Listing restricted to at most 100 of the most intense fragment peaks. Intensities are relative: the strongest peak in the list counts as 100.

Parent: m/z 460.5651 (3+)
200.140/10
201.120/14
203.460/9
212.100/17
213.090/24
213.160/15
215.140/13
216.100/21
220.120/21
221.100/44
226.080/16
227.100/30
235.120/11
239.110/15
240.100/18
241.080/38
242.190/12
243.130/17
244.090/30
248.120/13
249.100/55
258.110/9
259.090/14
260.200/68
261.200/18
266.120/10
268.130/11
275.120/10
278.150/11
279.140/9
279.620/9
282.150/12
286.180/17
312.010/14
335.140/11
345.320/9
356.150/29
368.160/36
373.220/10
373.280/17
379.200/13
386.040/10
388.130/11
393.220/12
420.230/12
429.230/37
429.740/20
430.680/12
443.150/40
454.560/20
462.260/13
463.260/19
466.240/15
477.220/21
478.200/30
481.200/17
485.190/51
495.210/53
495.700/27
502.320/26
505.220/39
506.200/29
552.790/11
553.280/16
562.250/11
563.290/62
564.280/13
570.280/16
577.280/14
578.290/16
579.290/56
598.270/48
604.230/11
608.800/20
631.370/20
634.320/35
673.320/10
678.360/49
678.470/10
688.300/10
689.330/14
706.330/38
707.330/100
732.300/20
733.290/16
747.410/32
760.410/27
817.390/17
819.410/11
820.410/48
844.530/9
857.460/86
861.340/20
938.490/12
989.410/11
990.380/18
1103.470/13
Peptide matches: {"QEQHPEEELIK": "99%"}
Elemental formula: C59H94N16O22
Monoisotopic mass: 1378.6729 Da
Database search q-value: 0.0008
Neutral mass: 1378.673 Da
Residues whose order the peaks leave open: Q1-E2, Q3-H4, I10-K11
Fragment assignments: 260.20 (y2 +IK) | 373.28 (y3 +L) | 502.32 (y4 +E) | 631.37 (y5 +E) | 760.41 (y6 +E) | 857.46 (y7 +P) | 429.23 (y7++) | 258.11 (b2 +QE) | 420.23 (y7-H2O++) | 552.79 (y9-H2O++) | 553.28 (y9-NH3++) | 240.10 (b2-H2O) | 241.08 (b2-NH3) | 368.16 (b3-H2O) | 505.22 (b4-H2O) | 506.20 (b4-NH3) | 732.30 (b6-NH3) | 861.34 (b7-NH3) | 430.68 (b7-H2O++) | 989.41 (b8-H2O) | 990.38 (b8-NH3) | 495.21 (b8-H2O++) | 495.70 (b8-NH3++) | 1103.47 (b9-NH3) | 454.56 (precursor-H2O+++) | 485.19 (PEEE internal) | 598.27 (PEEEL internal)

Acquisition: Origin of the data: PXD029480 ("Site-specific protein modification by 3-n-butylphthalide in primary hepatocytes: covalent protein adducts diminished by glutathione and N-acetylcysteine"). Species: Rattus norvegicus. The study compares the hepatotoxicity of 3-n-butylphthalide and its major metabolites in primary human and rat hepatocytes, and maps covalent protein adducts formed by the reactive metabolite 3-OH-NBP. It also tests whether glutathione or N-acetylcysteine reduces these adducts. The single deposited run appears to be a control sample from rat hepatocytes. Proteolysis: trypsin. Mass spectrometer: Q Exactive HF-X.